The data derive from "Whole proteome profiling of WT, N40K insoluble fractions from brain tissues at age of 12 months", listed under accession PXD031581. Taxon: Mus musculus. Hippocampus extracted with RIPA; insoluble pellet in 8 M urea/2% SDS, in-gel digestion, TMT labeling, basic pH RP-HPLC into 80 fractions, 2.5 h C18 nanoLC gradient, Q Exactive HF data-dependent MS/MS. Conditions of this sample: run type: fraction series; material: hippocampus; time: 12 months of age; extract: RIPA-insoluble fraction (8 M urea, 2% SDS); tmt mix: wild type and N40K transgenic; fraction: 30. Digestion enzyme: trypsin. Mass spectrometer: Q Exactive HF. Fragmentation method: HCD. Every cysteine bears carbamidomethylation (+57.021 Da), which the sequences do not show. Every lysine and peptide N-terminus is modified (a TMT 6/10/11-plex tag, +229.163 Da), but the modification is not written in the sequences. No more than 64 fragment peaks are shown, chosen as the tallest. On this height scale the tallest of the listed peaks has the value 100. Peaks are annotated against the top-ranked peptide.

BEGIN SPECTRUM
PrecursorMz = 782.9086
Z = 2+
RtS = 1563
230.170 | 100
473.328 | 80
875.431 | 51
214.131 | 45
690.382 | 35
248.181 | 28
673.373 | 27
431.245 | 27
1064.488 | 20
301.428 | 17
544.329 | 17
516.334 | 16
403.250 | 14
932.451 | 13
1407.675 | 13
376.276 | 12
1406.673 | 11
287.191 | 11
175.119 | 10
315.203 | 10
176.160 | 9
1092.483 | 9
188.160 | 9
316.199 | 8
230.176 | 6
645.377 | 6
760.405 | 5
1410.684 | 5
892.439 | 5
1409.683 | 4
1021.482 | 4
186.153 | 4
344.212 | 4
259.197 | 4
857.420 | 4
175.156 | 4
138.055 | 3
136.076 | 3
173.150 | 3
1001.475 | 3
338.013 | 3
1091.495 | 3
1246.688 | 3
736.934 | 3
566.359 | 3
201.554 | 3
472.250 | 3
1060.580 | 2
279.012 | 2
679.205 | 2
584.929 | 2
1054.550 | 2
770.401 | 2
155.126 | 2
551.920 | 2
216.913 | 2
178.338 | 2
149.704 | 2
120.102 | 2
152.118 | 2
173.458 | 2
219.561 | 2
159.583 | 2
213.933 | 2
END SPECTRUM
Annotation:
mz,ion
230.170,intact tag
473.328,y2
875.431,b7
690.382,y4
673.373,b5
431.245,b3
1064.488,a9
544.329,b4
516.334,a4
403.250,a3
932.451,b8
376.276,y1
287.191,b1
1092.483,b9
645.377,a5
760.405,b6
892.439,y6
1021.482,y7
344.212,b2
259.197,a1
857.420,b7-H2O
What it could be:
  GGSLESDGCPK (0.99)
Modifications: only the fixed ones
Theoretical neutral mass: 1563.7969 Da
Precursor error: +3.7 ppm
Share of listed intensity explained: 65%
Bonds covered: 10 of 10
Protein: Methyl-CpG-binding protein 2 (Mecp2, Q9Z2D6)
Location: 419-429
Taxon: Mus musculus
Observed mass: 1563.803 Da
Residues the ladder does not order: none